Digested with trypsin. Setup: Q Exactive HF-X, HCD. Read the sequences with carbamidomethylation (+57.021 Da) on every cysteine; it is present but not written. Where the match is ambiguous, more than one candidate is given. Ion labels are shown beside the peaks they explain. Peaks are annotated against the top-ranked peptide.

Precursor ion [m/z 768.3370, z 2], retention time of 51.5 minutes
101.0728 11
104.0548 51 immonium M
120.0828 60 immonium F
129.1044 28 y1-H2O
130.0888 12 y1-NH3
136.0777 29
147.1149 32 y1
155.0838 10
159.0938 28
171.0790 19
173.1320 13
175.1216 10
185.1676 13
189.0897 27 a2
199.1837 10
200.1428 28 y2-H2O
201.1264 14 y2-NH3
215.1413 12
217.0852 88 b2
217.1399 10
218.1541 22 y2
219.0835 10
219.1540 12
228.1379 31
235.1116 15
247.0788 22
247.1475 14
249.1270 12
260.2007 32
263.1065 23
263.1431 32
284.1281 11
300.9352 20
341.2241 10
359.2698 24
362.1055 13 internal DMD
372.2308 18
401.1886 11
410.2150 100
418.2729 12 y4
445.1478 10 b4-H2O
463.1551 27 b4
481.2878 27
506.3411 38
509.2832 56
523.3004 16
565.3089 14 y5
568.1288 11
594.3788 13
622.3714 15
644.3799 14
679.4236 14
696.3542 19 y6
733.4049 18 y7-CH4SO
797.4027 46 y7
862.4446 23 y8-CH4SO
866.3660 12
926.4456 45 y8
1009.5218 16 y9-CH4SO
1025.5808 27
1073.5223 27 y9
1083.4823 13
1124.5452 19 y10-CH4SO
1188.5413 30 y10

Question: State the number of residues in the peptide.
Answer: 13 residues.

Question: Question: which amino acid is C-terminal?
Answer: Lysine, i.e. K.

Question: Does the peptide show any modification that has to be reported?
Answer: Yes, the peptide is modified: oxidation on M9.

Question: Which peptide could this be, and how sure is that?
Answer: TDMDFETMM[Oxidation]SLAK (0.95)

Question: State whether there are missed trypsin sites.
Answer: No, none.